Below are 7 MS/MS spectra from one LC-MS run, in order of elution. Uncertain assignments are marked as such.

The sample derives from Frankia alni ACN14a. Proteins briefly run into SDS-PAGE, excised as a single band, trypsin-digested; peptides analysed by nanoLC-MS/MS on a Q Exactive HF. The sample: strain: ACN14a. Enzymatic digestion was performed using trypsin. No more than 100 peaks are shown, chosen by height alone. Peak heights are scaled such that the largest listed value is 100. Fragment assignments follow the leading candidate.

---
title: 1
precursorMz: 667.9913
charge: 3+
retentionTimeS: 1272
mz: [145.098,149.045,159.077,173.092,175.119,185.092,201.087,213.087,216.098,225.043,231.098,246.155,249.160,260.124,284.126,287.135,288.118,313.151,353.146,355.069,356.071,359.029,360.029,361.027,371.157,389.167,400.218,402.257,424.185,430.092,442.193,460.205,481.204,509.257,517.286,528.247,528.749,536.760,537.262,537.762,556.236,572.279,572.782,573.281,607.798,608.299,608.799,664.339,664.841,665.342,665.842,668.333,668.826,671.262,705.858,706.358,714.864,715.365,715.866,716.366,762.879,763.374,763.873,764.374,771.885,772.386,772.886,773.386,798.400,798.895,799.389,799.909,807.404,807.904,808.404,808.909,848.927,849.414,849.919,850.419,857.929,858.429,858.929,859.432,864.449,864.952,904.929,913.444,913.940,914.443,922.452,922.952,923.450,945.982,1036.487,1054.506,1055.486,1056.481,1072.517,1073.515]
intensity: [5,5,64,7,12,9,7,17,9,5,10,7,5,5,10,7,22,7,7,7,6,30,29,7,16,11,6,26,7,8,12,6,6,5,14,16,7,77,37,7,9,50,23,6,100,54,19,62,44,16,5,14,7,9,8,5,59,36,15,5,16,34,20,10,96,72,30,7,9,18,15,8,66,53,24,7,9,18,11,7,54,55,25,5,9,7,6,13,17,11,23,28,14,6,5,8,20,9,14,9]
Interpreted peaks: none
Peptide call: unknown

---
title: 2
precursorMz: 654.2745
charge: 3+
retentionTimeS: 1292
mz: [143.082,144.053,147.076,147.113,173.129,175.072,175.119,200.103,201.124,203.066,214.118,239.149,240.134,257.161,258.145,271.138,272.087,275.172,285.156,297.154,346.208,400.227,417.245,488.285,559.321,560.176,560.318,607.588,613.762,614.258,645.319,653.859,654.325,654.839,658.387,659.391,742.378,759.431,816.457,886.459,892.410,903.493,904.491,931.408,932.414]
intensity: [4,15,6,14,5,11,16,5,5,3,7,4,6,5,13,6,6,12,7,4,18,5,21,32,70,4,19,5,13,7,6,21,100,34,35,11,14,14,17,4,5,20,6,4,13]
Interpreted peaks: none
Peptide call: no reliable match

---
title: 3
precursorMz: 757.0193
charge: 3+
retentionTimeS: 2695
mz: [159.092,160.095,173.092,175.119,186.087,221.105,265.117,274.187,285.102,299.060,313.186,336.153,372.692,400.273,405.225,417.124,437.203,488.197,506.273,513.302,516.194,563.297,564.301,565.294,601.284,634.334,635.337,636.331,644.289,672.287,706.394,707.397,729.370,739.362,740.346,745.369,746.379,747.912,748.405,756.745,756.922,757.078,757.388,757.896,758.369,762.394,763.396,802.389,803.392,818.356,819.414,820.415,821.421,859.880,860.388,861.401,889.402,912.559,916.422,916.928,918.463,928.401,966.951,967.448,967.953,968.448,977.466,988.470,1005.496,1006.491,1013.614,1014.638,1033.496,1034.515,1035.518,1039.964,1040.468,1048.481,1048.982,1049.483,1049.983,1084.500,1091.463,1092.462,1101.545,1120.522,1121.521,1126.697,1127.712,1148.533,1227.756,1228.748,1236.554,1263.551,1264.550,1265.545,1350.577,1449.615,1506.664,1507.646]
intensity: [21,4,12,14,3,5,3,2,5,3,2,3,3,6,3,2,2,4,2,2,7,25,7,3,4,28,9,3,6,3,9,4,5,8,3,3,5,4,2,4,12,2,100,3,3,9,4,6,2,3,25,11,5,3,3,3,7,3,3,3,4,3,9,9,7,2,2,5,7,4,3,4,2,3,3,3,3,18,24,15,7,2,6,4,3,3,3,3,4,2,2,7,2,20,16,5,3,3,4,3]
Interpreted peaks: none
Peptide call: unknown
Part of the spectrum fits: TAYTLRPDDDDWGQAGTMVR (3+), giving b2+ 173.092, y1+ 175.119, y2+ 274.187, b3+ 336.153, y3+ 405.225, b4+ 437.203, y4+ 506.273, y5+ 563.297, y6+ 634.334, y7+ 762.394, y8+ 819.414, b8+ 918.463, y9+ 1005.496, b9+ 1033.496, y10+ 1120.522, b11+ 1263.551, y12+ 1350.577

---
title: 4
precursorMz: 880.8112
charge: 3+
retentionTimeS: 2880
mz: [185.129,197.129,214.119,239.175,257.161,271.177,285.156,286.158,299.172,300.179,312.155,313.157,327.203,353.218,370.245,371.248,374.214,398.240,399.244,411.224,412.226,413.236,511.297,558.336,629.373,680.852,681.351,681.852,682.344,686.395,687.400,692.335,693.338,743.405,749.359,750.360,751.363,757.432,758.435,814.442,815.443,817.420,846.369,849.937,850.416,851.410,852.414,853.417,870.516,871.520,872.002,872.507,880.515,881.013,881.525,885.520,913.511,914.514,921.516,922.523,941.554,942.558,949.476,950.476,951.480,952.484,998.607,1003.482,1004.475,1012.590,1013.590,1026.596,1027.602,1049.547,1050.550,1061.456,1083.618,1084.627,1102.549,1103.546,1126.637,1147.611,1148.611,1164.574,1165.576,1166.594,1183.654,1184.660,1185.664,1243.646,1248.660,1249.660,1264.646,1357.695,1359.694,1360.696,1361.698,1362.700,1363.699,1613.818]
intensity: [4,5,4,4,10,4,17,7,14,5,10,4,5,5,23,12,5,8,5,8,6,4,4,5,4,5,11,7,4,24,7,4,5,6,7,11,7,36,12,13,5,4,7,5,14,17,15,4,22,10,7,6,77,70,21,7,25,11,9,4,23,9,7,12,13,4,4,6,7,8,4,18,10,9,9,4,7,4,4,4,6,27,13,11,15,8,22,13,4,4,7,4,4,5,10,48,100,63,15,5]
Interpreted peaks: none
Peptide call: no peptide assigned
Part of the spectrum fits: VTRGETVAVIGC(cam)GGVGNAAIAGAAIAGAR (3+), giving y4+ 374.214, y6+ 558.336, y7+ 629.373, y8+ 686.395, b7+ 743.405, y9+ 757.432, b8+ 814.442, y10+ 870.516, b9+ 913.511, y11+ 941.554, y12+ 1012.590, b10+ 1026.596, b11+ 1083.618, y13+ 1126.637, y14+ 1183.654, b12+ 1243.646, b14+ 1357.695, y19+ 1613.818

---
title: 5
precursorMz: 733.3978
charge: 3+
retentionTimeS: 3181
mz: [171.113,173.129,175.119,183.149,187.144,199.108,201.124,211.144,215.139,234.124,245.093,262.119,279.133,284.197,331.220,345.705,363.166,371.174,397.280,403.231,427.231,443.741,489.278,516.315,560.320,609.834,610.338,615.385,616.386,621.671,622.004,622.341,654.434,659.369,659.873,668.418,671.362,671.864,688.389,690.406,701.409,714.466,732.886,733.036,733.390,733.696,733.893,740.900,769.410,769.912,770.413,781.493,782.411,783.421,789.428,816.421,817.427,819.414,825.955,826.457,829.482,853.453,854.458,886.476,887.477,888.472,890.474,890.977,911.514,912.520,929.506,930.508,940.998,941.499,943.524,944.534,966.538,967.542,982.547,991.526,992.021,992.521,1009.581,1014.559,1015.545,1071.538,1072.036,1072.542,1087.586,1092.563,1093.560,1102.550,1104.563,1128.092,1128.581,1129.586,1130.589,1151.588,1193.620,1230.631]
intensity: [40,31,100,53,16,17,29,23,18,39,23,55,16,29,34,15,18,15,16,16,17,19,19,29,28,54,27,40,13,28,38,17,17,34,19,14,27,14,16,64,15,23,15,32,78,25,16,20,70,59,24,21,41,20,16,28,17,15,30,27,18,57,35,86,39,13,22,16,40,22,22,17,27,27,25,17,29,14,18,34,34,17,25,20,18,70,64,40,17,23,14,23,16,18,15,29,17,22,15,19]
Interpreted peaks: none
Peptide call: not identified

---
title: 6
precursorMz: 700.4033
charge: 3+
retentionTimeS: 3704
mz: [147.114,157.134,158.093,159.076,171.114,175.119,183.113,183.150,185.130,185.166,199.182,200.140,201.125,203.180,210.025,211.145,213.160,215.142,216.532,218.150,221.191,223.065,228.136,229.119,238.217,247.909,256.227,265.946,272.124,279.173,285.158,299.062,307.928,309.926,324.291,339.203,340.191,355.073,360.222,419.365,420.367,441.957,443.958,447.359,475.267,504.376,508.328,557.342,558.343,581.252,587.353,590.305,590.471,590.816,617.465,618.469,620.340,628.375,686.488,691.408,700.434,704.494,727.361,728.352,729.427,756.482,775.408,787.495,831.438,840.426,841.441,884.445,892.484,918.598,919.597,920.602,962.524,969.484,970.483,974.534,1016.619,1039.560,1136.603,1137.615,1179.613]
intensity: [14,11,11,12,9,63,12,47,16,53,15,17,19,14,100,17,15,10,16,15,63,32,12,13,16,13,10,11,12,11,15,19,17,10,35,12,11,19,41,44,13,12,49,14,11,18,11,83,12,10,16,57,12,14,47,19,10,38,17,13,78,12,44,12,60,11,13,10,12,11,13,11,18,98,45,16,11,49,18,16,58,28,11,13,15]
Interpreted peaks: none
Peptide call: no peptide assigned

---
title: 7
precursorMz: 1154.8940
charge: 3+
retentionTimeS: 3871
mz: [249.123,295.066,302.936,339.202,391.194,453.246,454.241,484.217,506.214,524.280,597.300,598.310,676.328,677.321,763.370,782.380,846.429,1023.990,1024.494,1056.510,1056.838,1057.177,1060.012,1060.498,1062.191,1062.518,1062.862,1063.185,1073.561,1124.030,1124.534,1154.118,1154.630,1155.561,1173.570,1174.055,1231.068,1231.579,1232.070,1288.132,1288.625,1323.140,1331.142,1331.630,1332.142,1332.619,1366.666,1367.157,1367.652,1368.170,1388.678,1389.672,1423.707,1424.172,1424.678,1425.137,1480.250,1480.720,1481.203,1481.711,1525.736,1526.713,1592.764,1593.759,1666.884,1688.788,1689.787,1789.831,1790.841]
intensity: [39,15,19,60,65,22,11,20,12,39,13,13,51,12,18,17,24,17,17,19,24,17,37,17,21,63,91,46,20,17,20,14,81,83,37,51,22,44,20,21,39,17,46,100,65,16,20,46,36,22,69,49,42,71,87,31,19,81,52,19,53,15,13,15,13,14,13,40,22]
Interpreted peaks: none
Peptide call: unidentified
Part of the spectrum fits: EFPQLNASLDVEAGTVTYHGEENLGIAVDSER (3+), giving y3+ 391.194, y6+ 676.328, y8+ 846.429, y10+ 1073.561, y15+ 1688.788, y16+ 1789.831